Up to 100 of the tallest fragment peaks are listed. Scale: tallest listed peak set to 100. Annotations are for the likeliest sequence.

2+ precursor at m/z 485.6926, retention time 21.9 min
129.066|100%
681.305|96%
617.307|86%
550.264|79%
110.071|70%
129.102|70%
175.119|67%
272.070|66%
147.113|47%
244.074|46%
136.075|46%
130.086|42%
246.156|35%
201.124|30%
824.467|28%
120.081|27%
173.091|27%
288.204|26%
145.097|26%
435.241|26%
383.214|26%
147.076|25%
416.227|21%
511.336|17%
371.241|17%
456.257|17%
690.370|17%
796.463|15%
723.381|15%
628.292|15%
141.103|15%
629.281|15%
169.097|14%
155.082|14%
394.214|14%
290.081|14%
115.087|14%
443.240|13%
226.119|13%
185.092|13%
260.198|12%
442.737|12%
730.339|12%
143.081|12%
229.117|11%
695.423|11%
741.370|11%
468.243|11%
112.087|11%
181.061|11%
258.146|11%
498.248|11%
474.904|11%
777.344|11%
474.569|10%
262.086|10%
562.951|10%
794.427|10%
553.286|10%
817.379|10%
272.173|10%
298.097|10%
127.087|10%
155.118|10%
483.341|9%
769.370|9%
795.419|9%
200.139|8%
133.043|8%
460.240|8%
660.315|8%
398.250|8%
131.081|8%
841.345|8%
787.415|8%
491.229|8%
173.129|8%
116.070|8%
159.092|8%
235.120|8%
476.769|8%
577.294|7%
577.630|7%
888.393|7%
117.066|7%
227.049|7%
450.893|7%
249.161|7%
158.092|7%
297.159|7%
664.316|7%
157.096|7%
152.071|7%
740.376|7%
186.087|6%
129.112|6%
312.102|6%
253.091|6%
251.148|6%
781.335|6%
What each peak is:
y1+: 175.12
y2+: 288.20
y3+: 435.24
y4+: 550.26
y5+: 681.31
y6+: 841.35
b2+: 290.08
y1-NH3+: 158.09
y3-CH4SO+: 371.24
y5-CH4SO+: 617.31
y6-CH4SO+: 777.34
b2-H2O+: 272.07
a2+: 262.09
R-NH3 immonium: 112.09
R immonium: 129.11
C(cam) immonium: 133.04
Peptide matches: {"EC[+57.0215]MDM[+15.9949]LR": 0.99}
PTMs: carbamidomethylation on C2 and oxidation on M5; Elemental formula: C36H63N11O14S3; Calculated mass: 969.3718 Da; Intensity explained: 29%; Bond coverage: 6 of 6; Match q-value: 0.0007
Likely interfering peptide: RIQLPSEK (2+, m/z 485.79): y1+ 147.11, b3+ 398.25, y4+ 460.24, b4+ 511.34, b6+ 695.42, b7+ 824.47

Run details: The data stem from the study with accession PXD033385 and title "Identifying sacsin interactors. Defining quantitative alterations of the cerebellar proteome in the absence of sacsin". The study covers Homo sapiens and Mus musculus. Recorded for this sample: strain: C57BL/6; material: cerebellum; genotype: wild type; extract: whole tissue lysate (8 M urea); method: Orbitrap Exploris 480. Peptides were generated by digestion with trypsin. Fragmentation was carried out by HCD.